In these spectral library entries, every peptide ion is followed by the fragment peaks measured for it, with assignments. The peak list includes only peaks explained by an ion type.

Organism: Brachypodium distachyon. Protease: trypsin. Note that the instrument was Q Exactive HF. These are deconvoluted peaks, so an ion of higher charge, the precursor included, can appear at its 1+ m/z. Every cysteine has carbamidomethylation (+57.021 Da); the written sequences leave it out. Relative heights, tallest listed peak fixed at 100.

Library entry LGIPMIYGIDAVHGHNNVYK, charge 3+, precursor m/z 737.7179
110.072 [8] [imm H]
129.102 [53] [y1-18]
130.087 [8] [y1-17]
136.076 [21] [imm Y]
143.118 [10] [a2]
147.113 [17] [y1]
153.102 [39] [b2-18]
171.113 [21] [b2]
183.149 [22] [internal IP-28]
201.105 [59] [internal PM-28]
211.145 [9] [internal IP]
229.100 [96] [internal PM]
284.197 [8] [b3]
310.176 [34] [y2]
342.184 [48] [internal IPM]
357.177 [7] [internal GIDA]
505.244 [6] [internal PMIY]
562.271 [10] [internal PMIYG]
637.328 [10] [y5]
774.384 [8] [y6]
785.381 [6] [y14-17(2+)]
831.416 [41] [y7]
968.469 [53] [y8]
1138.573 [17] [y10]
1253.601 [31] [y11]
1423.705 [49] [y13]
1586.769 [100] [y14]
1699.856 [86] [y15]
1830.896 [37] [y16]
1927.947 [96] [y17]
Confidence: confident

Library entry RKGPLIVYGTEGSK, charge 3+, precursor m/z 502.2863
112.087 [9] [imm R-17]
129.102 [100] [y1-18]
130.086 [28] [y1-17]
136.076 [68] [imm Y]
147.113 [46] [y1]
276.682 [10] [b5(2+)]
291.166 [22] [y3]
420.205 [8] [y4]
521.252 [8] [y5]
524.366 [39] [a5]
552.360 [21] [b5]
578.276 [42] [y6]
637.451 [97] [a6]
665.441 [20] [b6]
741.340 [73] [y7]
840.404 [27] [y8]
Confidence: confident

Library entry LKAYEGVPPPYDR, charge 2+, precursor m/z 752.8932
136.076 [13] [imm Y]
158.092 [25] [y1-17]
175.119 [34] [y1]
207.112 [4] [internal AY-28]
235.108 [6] [internal AY]
242.186 [13] [b2]
273.120 [6] [y2-17]
313.223 [6] [b3]
570.256 [5] [internal PPPYD]
647.313 [5] [y5]
726.356 [4] [y6-18]
727.342 [9] [y6-17]
733.423 [6] [a7]
744.368 [100] [y6]
761.413 [15] [b7]
900.458 [29] [y8]
1029.508 [8] [y9]
1192.563 [19] [y10]
1263.602 [34] [y11]
Confidence: confident